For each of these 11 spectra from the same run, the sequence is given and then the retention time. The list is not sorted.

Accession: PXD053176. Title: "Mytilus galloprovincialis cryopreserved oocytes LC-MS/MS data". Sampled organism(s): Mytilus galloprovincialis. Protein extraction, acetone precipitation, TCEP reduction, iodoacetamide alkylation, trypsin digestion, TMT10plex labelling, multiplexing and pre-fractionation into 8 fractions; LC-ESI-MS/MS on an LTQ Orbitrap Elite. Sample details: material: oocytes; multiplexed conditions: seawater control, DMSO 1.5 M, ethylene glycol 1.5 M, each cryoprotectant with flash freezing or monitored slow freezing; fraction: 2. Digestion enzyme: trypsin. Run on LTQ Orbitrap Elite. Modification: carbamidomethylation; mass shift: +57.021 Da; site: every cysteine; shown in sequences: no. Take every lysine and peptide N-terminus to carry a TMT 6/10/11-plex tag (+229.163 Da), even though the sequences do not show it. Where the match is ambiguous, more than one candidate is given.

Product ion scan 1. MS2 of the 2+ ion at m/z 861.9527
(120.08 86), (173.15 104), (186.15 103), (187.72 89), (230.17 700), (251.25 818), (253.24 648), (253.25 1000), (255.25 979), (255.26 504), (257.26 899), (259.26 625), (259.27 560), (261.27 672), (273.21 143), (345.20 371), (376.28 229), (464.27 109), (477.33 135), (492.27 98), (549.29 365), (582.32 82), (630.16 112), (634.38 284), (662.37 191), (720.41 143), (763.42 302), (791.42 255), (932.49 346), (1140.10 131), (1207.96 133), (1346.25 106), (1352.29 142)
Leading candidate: DFGLEPDNETK (0.99)
Peak labels:
(120.08 86) = Imm-F, (173.15 104) = ?, (186.15 103) = ?, (187.72 89) = ?, (230.17 700) = whole tag, (251.25 818) = ?, (253.24 648) = ?, (253.25 1000) = ?, (255.25 979) = ?, (255.26 504) = ?, (257.26 899) = ?, (259.26 625) = ?, (259.27 560) = ?, (261.27 672) = ?, (273.21 143) = ?, (345.20 371) = b1, (376.28 229) = y1, (464.27 109) = a2, (477.33 135) = y2, (492.27 98) = b2, (549.29 365) = b3, (582.32 82) = ?, (630.16 112) = ?, (634.38 284) = a4, (662.37 191) = b4, (720.41 143) = y4, (763.42 302) = a5, (791.42 255) = b5, (932.49 346) = y6, (1140.10 131) = ?, (1207.96 133) = ?, (1346.25 106) = ?, (1352.29 142) = ?
Elution time: 109.9 minutes

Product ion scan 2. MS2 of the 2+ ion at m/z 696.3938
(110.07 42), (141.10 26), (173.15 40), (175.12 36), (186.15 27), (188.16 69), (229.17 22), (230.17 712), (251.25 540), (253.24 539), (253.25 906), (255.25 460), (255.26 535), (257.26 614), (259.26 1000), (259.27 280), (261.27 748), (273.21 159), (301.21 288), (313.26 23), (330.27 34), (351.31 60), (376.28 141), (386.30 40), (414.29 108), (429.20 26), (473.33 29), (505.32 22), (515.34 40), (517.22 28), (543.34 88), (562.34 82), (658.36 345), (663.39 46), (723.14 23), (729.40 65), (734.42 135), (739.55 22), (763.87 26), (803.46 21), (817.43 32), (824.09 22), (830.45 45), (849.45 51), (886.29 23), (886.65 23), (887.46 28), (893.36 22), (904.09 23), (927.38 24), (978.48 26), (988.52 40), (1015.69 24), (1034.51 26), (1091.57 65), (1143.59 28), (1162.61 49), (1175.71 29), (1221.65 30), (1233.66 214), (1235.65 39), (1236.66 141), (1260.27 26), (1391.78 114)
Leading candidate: ALEDATGEK (0.99)
Peak labels:
(110.07 42) = ?, (141.10 26) = ?, (173.15 40) = ?, (175.12 36) = ?, (186.15 27) = ?, (188.16 69) = ?, (229.17 22) = ?, (230.17 712) = whole tag, (251.25 540) = ?, (253.24 539) = ?, (253.25 906) = ?, (255.25 460) = ?, (255.26 535) = ?, (257.26 614) = ?, (259.26 1000) = ?, (259.27 280) = ?, (261.27 748) = ?, (273.21 159) = a1, (301.21 288) = b1, (313.26 23) = ?, (330.27 34) = ?, (351.31 60) = ?, (376.28 141) = y1, (386.30 40) = a2, (414.29 108) = b2, (429.20 26) = ?, (473.33 29) = ?, (505.32 22) = y2, (515.34 40) = a3, (517.22 28) = ?, (543.34 88) = b3, (562.34 82) = y3, (658.36 345) = b4, (663.39 46) = y4, (723.14 23) = ?, (729.40 65) = b5, (734.42 135) = y5, (739.55 22) = ?, (763.87 26) = ?, (803.46 21) = ?, (817.43 32) = ?, (824.09 22) = ?, (830.45 45) = b6, (849.45 51) = y6, (886.29 23) = ?, (886.65 23) = ?, (887.46 28) = b7, (893.36 22) = ?, (904.09 23) = ?, (927.38 24) = ?, (978.48 26) = y7, (988.52 40) = ?, (1015.69 24) = ?, (1034.51 26) = ?, (1091.57 65) = y8, (1143.59 28) = ?, (1162.61 49) = ?, (1175.71 29) = ?, (1221.65 30) = ?, (1233.66 214) = ?, (1235.65 39) = ?, (1236.66 141) = ?, (1260.27 26) = ?, (1391.78 114) = precursor
Elution time: 82.4 minutes

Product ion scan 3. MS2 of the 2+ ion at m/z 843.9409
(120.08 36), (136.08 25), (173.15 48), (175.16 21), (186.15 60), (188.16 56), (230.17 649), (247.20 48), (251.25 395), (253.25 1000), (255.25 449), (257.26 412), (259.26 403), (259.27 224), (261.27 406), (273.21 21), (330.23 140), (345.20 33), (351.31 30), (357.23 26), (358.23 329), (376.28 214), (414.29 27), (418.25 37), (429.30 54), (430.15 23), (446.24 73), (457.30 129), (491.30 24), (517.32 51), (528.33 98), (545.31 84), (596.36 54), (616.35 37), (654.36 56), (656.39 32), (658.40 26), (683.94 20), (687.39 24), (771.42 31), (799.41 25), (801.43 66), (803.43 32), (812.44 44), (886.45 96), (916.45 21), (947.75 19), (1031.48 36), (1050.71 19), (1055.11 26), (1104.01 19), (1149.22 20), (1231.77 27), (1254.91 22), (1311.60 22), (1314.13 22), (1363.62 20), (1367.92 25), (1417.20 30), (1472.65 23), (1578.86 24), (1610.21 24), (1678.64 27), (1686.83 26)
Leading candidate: QVAQDDFYDK (0.99)
Peak labels:
(120.08 36) = Imm-F, (136.08 25) = Imm-Y, (173.15 48) = ?, (175.16 21) = ?, (186.15 60) = ?, (188.16 56) = ?, (230.17 649) = whole tag, (247.20 48) = ?, (251.25 395) = ?, (253.25 1000) = ?, (255.25 449) = ?, (257.26 412) = ?, (259.26 403) = ?, (259.27 224) = ?, (261.27 406) = ?, (273.21 21) = ?, (330.23 140) = a1, (345.20 33) = ?, (351.31 30) = ?, (357.23 26) = ?, (358.23 329) = b1, (376.28 214) = y1, (414.29 27) = ?, (418.25 37) = ?, (429.30 54) = a2, (430.15 23) = AQDD internal, (446.24 73) = ?, (457.30 129) = b2, (491.30 24) = y2, (517.32 51) = ?, (528.33 98) = b3, (545.31 84) = ?, (596.36 54) = ?, (616.35 37) = ?, (654.36 56) = y3, (656.39 32) = b4, (658.40 26) = ?, (683.94 20) = ?, (687.39 24) = ?, (771.42 31) = b5, (799.41 25) = ?, (801.43 66) = y4, (803.43 32) = ?, (812.44 44) = ?, (886.45 96) = b6, (916.45 21) = y5, (947.75 19) = ?, (1031.48 36) = y6, (1050.71 19) = ?, (1055.11 26) = ?, (1104.01 19) = ?, (1149.22 20) = ?, (1231.77 27) = ?, (1254.91 22) = ?, (1311.60 22) = b9, (1314.13 22) = ?, (1363.62 20) = ?, (1367.92 25) = ?, (1417.20 30) = ?, (1472.65 23) = ?, (1578.86 24) = ?, (1610.21 24) = ?, (1678.64 27) = ?, (1686.83 26) = ?
Elution time: 100.9 minutes

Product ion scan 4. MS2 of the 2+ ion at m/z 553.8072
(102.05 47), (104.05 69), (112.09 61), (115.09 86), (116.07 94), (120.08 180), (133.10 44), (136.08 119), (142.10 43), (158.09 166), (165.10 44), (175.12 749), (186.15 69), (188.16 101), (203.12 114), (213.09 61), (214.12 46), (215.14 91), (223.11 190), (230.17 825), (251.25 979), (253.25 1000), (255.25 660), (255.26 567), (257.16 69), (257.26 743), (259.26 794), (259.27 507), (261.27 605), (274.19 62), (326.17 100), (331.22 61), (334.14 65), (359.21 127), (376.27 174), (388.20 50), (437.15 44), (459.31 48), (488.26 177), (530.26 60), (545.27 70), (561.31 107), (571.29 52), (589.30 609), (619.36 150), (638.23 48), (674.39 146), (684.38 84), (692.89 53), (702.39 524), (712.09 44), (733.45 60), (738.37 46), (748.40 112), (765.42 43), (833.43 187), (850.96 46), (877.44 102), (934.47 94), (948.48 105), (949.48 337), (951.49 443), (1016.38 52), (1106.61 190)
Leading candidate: EETLMVR (0.99)
Peak labels:
(102.05 47) = Imm-E, (104.05 69) = Imm-M, (112.09 61) = Imm-R-NH3, (115.09 86) = ?, (116.07 94) = ?, (120.08 180) = ?, (133.10 44) = ?, (136.08 119) = ?, (142.10 43) = ?, (158.09 166) = y1-NH3, (165.10 44) = ?, (175.12 749) = y1, (186.15 69) = ?, (188.16 101) = ?, (203.12 114) = ?, (213.09 61) = ?, (214.12 46) = ?, (215.14 91) = ?, (223.11 190) = ?, (230.17 825) = whole tag, (251.25 979) = ?, (253.25 1000) = ?, (255.25 660) = ?, (255.26 567) = ?, (257.16 69) = y2-NH3, (257.26 743) = ?, (259.26 794) = ?, (259.27 507) = ?, (261.27 605) = ?, (274.19 62) = y2, (326.17 100) = ?, (331.22 61) = a1, (334.14 65) = ?, (359.21 127) = b1, (376.27 174) = ?, (388.20 50) = y3-NH3, (437.15 44) = ?, (459.31 48) = ?, (488.26 177) = b2, (530.26 60) = ?, (545.27 70) = ?, (561.31 107) = a3, (571.29 52) = b3-H2O, (589.30 609) = b3, (619.36 150) = y5, (638.23 48) = ?, (674.39 146) = a4, (684.38 84) = b4-H2O, (692.89 53) = ?, (702.39 524) = b4, (712.09 44) = ?, (733.45 60) = ?, (738.37 46) = ?, (748.40 112) = y6, (765.42 43) = ?, (833.43 187) = b5, (850.96 46) = ?, (877.44 102) = ?, (934.47 94) = ?, (948.48 105) = ?, (949.48 337) = ?, (951.49 443) = ?, (1016.38 52) = ?, (1106.61 190) = precursor
Elution time: 83.0 minutes

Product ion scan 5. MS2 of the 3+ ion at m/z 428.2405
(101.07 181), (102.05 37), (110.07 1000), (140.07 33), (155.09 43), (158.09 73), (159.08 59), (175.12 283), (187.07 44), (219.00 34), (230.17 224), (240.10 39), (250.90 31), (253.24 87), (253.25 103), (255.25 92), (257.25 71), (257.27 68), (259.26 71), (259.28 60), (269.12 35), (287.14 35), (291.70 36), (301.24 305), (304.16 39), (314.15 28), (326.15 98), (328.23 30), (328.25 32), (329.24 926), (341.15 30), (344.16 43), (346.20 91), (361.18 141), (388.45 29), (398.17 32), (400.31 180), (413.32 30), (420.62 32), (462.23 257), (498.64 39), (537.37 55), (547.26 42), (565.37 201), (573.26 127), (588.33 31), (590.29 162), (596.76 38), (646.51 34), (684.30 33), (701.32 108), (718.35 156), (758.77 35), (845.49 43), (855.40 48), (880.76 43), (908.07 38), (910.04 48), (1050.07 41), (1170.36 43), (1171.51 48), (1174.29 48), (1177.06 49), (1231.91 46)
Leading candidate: VVHQQTGER (0.99)
Peak labels:
(101.07 181) = Imm-Q, (102.05 37) = Imm-E, (110.07 1000) = Imm-H, (140.07 33) = ?, (155.09 43) = ?, (158.09 73) = y1-NH3, (159.08 59) = TG internal, (175.12 283) = y1, (187.07 44) = GE internal, (219.00 34) = ?, (230.17 224) = whole tag, (240.10 39) = ?, (250.90 31) = ?, (253.24 87) = ?, (253.25 103) = ?, (255.25 92) = ?, (257.25 71) = ?, (257.27 68) = ?, (259.26 71) = ?, (259.28 60) = ?, (269.12 35) = ?, (287.14 35) = y2-NH3, (291.70 36) = ?, (301.24 305) = a1, (304.16 39) = y2, (314.15 28) = ?, (326.15 98) = ?, (328.23 30) = ?, (328.25 32) = ?, (329.24 926) = b1, (341.15 30) = ?, (344.16 43) = y3-NH3, (346.20 91) = ?, (361.18 141) = y3, (388.45 29) = ?, (398.17 32) = ?, (400.31 180) = a2, (413.32 30) = ?, (420.62 32) = ?, (462.23 257) = y4, (498.64 39) = ?, (537.37 55) = a3, (547.26 42) = ?, (565.37 201) = b3, (573.26 127) = y5-NH3, (588.33 31) = ?, (590.29 162) = y5, (596.76 38) = ?, (646.51 34) = ?, (684.30 33) = ?, (701.32 108) = y6-NH3, (718.35 156) = y6, (758.77 35) = ?, (845.49 43) = ?, (855.40 48) = ?, (880.76 43) = ?, (908.07 38) = ?, (910.04 48) = ?, (1050.07 41) = ?, (1170.36 43) = ?, (1171.51 48) = ?, (1174.29 48) = ?, (1177.06 49) = ?, (1231.91 46) = ?
Elution time: 33.8 minutes

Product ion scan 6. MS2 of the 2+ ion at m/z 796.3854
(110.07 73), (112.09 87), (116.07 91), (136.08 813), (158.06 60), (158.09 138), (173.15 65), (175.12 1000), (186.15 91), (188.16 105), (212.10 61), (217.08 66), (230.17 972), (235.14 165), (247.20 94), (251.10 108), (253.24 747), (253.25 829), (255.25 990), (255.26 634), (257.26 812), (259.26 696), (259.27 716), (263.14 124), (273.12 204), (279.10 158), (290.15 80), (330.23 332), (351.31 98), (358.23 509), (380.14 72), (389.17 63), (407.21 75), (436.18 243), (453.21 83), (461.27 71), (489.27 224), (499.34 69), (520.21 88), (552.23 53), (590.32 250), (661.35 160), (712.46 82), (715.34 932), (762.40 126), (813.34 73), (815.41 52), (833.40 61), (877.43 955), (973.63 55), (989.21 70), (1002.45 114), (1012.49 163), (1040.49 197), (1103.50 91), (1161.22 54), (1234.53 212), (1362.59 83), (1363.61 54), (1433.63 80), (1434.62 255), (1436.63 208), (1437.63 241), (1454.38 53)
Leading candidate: QMTATDYVYDR (0.99)
Peak labels:
(110.07 73) = ?, (112.09 87) = Imm-R-NH3, (116.07 91) = ?, (136.08 813) = Imm-Y, (158.06 60) = ?, (158.09 138) = y1-NH3, (173.15 65) = ?, (175.12 1000) = y1, (186.15 91) = ?, (188.16 105) = ?, (212.10 61) = ?, (217.08 66) = TD internal, (230.17 972) = whole tag, (235.14 165) = YV-CO internal, (247.20 94) = ?, (251.10 108) = DY-CO internal, (253.24 747) = ?, (253.25 829) = ?, (255.25 990) = ?, (255.26 634) = ?, (257.26 812) = ?, (259.26 696) = ?, (259.27 716) = ?, (263.14 124) = YV internal, (273.12 204) = y2-NH3, (279.10 158) = DY internal, (290.15 80) = y2, (330.23 332) = a1, (351.31 98) = ?, (358.23 509) = b1, (380.14 72) = TDY internal, (389.17 63) = TATD internal, (407.21 75) = ?, (436.18 243) = y3-NH3, (453.21 83) = y3, (461.27 71) = a2, (489.27 224) = b2, (499.34 69) = ?, (520.21 88) = ?, (552.23 53) = ?, (590.32 250) = b3, (661.35 160) = b4, (712.46 82) = ?, (715.34 932) = y5, (762.40 126) = b5, (813.34 73) = y6-NH3, (815.41 52) = ?, (833.40 61) = ?, (877.43 955) = b6, (973.63 55) = ?, (989.21 70) = ?, (1002.45 114) = y8, (1012.49 163) = a7, (1040.49 197) = b7, (1103.50 91) = y9, (1161.22 54) = ?, (1234.53 212) = ?, (1362.59 83) = ?, (1363.61 54) = ?, (1433.63 80) = ?, (1434.62 255) = ?, (1436.63 208) = ?, (1437.63 241) = ?, (1454.38 53) = ?
Elution time: 96.4 minutes

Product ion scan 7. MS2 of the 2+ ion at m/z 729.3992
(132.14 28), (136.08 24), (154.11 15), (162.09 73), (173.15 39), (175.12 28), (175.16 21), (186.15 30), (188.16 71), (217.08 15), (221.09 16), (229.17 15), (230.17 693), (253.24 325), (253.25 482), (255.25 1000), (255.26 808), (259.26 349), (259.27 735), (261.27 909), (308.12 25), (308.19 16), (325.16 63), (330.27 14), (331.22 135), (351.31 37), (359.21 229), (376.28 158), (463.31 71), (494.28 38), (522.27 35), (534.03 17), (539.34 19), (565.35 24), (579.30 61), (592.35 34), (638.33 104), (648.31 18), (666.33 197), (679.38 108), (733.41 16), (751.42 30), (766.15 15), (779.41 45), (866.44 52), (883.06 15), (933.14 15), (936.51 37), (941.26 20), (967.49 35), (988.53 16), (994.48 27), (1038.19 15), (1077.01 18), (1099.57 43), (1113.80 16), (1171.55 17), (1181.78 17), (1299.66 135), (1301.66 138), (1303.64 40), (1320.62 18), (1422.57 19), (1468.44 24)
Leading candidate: EYGSISESK (0.99)
Peak labels:
(132.14 28) = ?, (136.08 24) = Imm-Y, (154.11 15) = ?, (162.09 73) = ?, (173.15 39) = ?, (175.12 28) = ?, (175.16 21) = ?, (186.15 30) = ?, (188.16 71) = ?, (217.08 15) = ?, (221.09 16) = ?, (229.17 15) = ?, (230.17 693) = whole tag, (253.24 325) = ?, (253.25 482) = ?, (255.25 1000) = ?, (255.26 808) = ?, (259.26 349) = ?, (259.27 735) = ?, (261.27 909) = ?, (308.12 25) = ?, (308.19 16) = ?, (325.16 63) = ?, (330.27 14) = ?, (331.22 135) = a1, (351.31 37) = ?, (359.21 229) = b1, (376.28 158) = y1, (463.31 71) = y2, (494.28 38) = a2, (522.27 35) = b2, (534.03 17) = ?, (539.34 19) = ?, (565.35 24) = ?, (579.30 61) = b3, (592.35 34) = y3, (638.33 104) = a4, (648.31 18) = b4-H2O, (666.33 197) = b4, (679.38 108) = y4, (733.41 16) = ?, (751.42 30) = a5, (766.15 15) = ?, (779.41 45) = b5, (866.44 52) = b6, (883.06 15) = ?, (933.14 15) = ?, (936.51 37) = y7, (941.26 20) = ?, (967.49 35) = ?, (988.53 16) = ?, (994.48 27) = ?, (1038.19 15) = ?, (1077.01 18) = ?, (1099.57 43) = y8, (1113.80 16) = ?, (1171.55 17) = ?, (1181.78 17) = ?, (1299.66 135) = ?, (1301.66 138) = ?, (1303.64 40) = ?, (1320.62 18) = ?, (1422.57 19) = ?, (1468.44 24) = ?
Elution time: 81.8 minutes

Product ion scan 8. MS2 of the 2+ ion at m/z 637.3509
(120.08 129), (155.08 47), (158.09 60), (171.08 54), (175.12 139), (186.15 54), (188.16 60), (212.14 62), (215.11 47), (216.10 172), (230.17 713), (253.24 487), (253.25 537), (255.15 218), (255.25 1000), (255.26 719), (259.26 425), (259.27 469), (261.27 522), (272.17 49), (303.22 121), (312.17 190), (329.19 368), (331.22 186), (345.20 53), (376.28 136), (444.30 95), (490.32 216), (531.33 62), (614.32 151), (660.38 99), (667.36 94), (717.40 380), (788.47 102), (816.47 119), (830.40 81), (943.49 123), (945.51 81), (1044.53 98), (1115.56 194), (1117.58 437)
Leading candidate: TISEGVEGPR (0.99)
Peak labels:
(120.08 129) = ?, (155.08 47) = ?, (158.09 60) = y1-NH3, (171.08 54) = ?, (175.12 139) = y1, (186.15 54) = ?, (188.16 60) = ?, (212.14 62) = ?, (215.11 47) = ?, (216.10 172) = ?, (230.17 713) = whole tag, (253.24 487) = ?, (253.25 537) = ?, (255.15 218) = y2-NH3, (255.25 1000) = ?, (255.26 719) = ?, (259.26 425) = ?, (259.27 469) = ?, (261.27 522) = ?, (272.17 49) = y2, (303.22 121) = a1, (312.17 190) = y3-NH3, (329.19 368) = y3, (331.22 186) = b1, (345.20 53) = ?, (376.28 136) = ?, (444.30 95) = b2, (490.32 216) = ?, (531.33 62) = b3, (614.32 151) = y6, (660.38 99) = b4, (667.36 94) = ?, (717.40 380) = b5, (788.47 102) = a6, (816.47 119) = b6, (830.40 81) = y8, (943.49 123) = y9, (945.51 81) = b7, (1044.53 98) = ?, (1115.56 194) = ?, (1117.58 437) = ?
Elution time: 72.4 minutes

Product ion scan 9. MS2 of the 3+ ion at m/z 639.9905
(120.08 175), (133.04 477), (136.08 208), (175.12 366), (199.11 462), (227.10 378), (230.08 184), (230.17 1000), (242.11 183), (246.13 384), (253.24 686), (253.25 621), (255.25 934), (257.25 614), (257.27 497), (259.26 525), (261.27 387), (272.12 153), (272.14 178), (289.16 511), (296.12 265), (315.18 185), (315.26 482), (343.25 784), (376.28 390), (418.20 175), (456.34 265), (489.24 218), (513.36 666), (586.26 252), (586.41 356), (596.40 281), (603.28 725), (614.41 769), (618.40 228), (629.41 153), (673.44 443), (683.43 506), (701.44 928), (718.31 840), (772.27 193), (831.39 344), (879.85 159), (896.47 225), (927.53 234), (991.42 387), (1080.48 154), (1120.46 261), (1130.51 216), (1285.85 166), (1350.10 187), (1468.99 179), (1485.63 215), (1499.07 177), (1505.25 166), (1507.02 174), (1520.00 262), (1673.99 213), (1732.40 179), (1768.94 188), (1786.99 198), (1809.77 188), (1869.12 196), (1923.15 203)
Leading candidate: ILGTSPECIDNAENR (0.99)
Peak labels:
(120.08 175) = ?, (133.04 477) = Imm-C(cam), (136.08 208) = ?, (175.12 366) = y1, (199.11 462) = PE-CO internal, (227.10 378) = PE internal, (230.08 184) = DN internal, (230.17 1000) = whole tag, (242.11 183) = ?, (246.13 384) = ?, (253.24 686) = ?, (253.25 621) = ?, (255.25 934) = ?, (257.25 614) = ?, (257.27 497) = ?, (259.26 525) = ?, (261.27 387) = ?, (272.12 153) = ?, (272.14 178) = y2-NH3, (289.16 511) = y2, (296.12 265) = ?, (315.18 185) = ?, (315.26 482) = a1, (343.25 784) = b1, (376.28 390) = ?, (418.20 175) = y3, (456.34 265) = b2, (489.24 218) = y4, (513.36 666) = b3, (586.26 252) = y5-NH3, (586.41 356) = a4, (596.40 281) = b4-H2O, (603.28 725) = y5, (614.41 769) = b4, (618.40 228) = ?, (629.41 153) = ?, (673.44 443) = a5, (683.43 506) = b5-H2O, (701.44 928) = b5, (718.31 840) = y6, (772.27 193) = ?, (831.39 344) = y7, (879.85 159) = ?, (896.47 225) = ?, (927.53 234) = b7, (991.42 387) = y8, (1080.48 154) = ?, (1120.46 261) = y9, (1130.51 216) = ?, (1285.85 166) = ?, (1350.10 187) = ?, (1468.99 179) = ?, (1485.63 215) = ?, (1499.07 177) = ?, (1505.25 166) = ?, (1507.02 174) = ?, (1520.00 262) = ?, (1673.99 213) = ?, (1732.40 179) = ?, (1768.94 188) = ?, (1786.99 198) = ?, (1809.77 188) = ?, (1869.12 196) = ?, (1923.15 203) = ?
Elution time: 108.6 minutes

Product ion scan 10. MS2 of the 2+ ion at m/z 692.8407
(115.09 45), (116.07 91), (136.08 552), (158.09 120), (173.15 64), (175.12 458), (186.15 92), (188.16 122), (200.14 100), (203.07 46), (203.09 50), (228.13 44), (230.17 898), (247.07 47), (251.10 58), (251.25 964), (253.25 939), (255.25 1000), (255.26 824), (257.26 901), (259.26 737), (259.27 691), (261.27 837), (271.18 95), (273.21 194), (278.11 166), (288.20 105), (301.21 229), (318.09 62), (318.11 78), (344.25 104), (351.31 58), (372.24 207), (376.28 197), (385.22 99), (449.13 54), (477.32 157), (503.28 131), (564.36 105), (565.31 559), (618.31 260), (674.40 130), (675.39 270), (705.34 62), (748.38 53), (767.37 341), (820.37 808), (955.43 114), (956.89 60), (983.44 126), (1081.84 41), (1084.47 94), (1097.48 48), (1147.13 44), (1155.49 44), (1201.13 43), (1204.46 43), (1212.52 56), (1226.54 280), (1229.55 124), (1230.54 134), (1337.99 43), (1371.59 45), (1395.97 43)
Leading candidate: AAMDSDYNIR (0.99)
Peak labels:
(115.09 45) = ?, (116.07 91) = ?, (136.08 552) = Imm-Y, (158.09 120) = y1-NH3, (173.15 64) = ?, (175.12 458) = y1, (186.15 92) = ?, (188.16 122) = ?, (200.14 100) = ?, (203.07 46) = ?, (203.09 50) = ?, (228.13 44) = ?, (230.17 898) = whole tag, (247.07 47) = ?, (251.10 58) = ?, (251.25 964) = ?, (253.25 939) = ?, (255.25 1000) = ?, (255.26 824) = ?, (257.26 901) = ?, (259.26 737) = ?, (259.27 691) = ?, (261.27 837) = ?, (271.18 95) = y2-NH3, (273.21 194) = a1, (278.11 166) = ?, (288.20 105) = y2, (301.21 229) = b1, (318.09 62) = DSD internal, (318.11 78) = AMD internal, (344.25 104) = a2, (351.31 58) = ?, (372.24 207) = b2, (376.28 197) = ?, (385.22 99) = y3-NH3, (449.13 54) = MDSD internal, (477.32 157) = ?, (503.28 131) = b3, (564.36 105) = ?, (565.31 559) = y4, (618.31 260) = b4, (674.40 130) = ?, (675.39 270) = ?, (705.34 62) = b5, (748.38 53) = ?, (767.37 341) = y6, (820.37 808) = b6, (955.43 114) = ?, (956.89 60) = ?, (983.44 126) = b7, (1081.84 41) = ?, (1084.47 94) = y9, (1097.48 48) = b8, (1147.13 44) = ?, (1155.49 44) = ?, (1201.13 43) = ?, (1204.46 43) = ?, (1212.52 56) = ?, (1226.54 280) = ?, (1229.55 124) = ?, (1230.54 134) = ?, (1337.99 43) = ?, (1371.59 45) = ?, (1395.97 43) = ?
Elution time: 85.5 minutes

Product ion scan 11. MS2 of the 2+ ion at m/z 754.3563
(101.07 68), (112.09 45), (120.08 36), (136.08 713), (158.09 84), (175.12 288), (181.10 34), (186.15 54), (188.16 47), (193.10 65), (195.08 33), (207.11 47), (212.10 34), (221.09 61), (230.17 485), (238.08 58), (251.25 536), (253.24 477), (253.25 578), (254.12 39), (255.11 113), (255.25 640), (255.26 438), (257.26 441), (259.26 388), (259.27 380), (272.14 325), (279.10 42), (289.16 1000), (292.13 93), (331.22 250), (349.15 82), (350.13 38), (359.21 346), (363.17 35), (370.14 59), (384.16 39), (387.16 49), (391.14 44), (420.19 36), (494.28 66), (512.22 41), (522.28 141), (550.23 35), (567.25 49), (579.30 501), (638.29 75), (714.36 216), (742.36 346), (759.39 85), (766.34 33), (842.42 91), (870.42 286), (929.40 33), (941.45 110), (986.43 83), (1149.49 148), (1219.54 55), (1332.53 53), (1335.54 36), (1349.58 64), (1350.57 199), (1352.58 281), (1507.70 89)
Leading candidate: EYGYQAYDNR (0.99)
Peak labels:
(101.07 68) = Imm-Q, (112.09 45) = Imm-R-NH3, (120.08 36) = ?, (136.08 713) = Imm-Y, (158.09 84) = y1-NH3, (175.12 288) = y1, (181.10 34) = ?, (186.15 54) = ?, (188.16 47) = ?, (193.10 65) = YG-CO internal, (195.08 33) = ?, (207.11 47) = ?, (212.10 34) = ?, (221.09 61) = YG internal, (230.17 485) = whole tag, (238.08 58) = ?, (251.25 536) = ?, (253.24 477) = ?, (253.25 578) = ?, (254.12 39) = ?, (255.11 113) = ?, (255.25 640) = ?, (255.26 438) = ?, (257.26 441) = ?, (259.26 388) = ?, (259.27 380) = ?, (272.14 325) = y2-NH3, (279.10 42) = YD internal, (289.16 1000) = y2, (292.13 93) = YQ internal, (331.22 250) = a1, (349.15 82) = GYQ internal, (350.13 38) = AYD internal, (359.21 346) = b1, (363.17 35) = YQA internal, (370.14 59) = ?, (384.16 39) = YGY internal, (387.16 49) = y3-NH3, (391.14 44) = ?, (420.19 36) = GYQA internal, (494.28 66) = a2, (512.22 41) = YGYQ internal, (522.28 141) = b2, (550.23 35) = y4-NH3, (567.25 49) = y4, (579.30 501) = b3, (638.29 75) = y5, (714.36 216) = a4, (742.36 346) = b4, (759.39 85) = ?, (766.34 33) = y6, (842.42 91) = a5, (870.42 286) = b5, (929.40 33) = y7, (941.45 110) = b6, (986.43 83) = y8, (1149.49 148) = y9, (1219.54 55) = b8, (1332.53 53) = ?, (1335.54 36) = ?, (1349.58 64) = ?, (1350.57 199) = ?, (1352.58 281) = ?, (1507.70 89) = precursor
Elution time: 79.1 minutes